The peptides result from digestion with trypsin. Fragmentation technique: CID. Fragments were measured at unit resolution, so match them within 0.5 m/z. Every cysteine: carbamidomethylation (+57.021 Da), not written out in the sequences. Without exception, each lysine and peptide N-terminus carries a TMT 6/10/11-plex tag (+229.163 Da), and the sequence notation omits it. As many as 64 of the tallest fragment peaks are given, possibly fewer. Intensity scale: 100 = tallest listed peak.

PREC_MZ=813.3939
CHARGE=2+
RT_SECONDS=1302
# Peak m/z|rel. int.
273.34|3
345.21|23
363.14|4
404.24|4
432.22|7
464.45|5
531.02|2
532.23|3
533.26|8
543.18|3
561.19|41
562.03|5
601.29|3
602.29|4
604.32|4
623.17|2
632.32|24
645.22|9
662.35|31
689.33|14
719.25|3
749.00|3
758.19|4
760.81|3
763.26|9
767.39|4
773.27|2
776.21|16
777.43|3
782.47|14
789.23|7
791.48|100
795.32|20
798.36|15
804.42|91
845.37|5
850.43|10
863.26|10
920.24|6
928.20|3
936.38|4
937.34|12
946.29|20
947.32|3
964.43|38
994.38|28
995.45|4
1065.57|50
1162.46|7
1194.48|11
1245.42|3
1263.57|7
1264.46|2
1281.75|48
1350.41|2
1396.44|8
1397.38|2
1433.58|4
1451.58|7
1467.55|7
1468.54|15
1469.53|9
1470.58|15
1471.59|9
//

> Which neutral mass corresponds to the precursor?
In daltons, 1624.773, from (m/z − 1.00728) × 2.

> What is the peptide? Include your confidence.
DSEAGSSTPTTSTR
Probability correct: 99%

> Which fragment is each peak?
  345.21 b1
  363.14 y3
  404.24 a2
  432.22 b2
  464.45 y4
  533.26 a3 or y11++
  543.18 b3-H2O
  561.19 b3
  562.03 b3 13C
  604.32 a4
  632.32 b4
  645.22 y6-NH3
  662.35 y6
  689.33 b5
  763.26 y7
  776.21 b6
  804.42 p-H2O++
  845.37 b7-H2O
  850.43 y8
  863.26 b7
  936.38 a8
  937.34 y9
  946.29 b8-H2O
  947.32 b8-H2O 13C
  964.43 b8
  994.38 y10
  995.45 y10 13C
  1065.57 y11
  1162.46 b10
  1194.48 y12
  1245.42 b11-H2O
  1281.75 y13
  1433.58 b13-H2O
  1451.58 b13

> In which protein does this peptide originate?
SWI/SNF-related matrix-associated actin-dependent regulator of chromatin subfamily A member 4 (Smarca4, Q3TKT4), residues 1383 to 1396.

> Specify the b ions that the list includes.
b1, b2, b3, b4, b5, b6, b7, b8, b10 and b13.

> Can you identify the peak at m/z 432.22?
Peak m/z 432.22 -> b2: the first 2 residues (DS), charge 1+.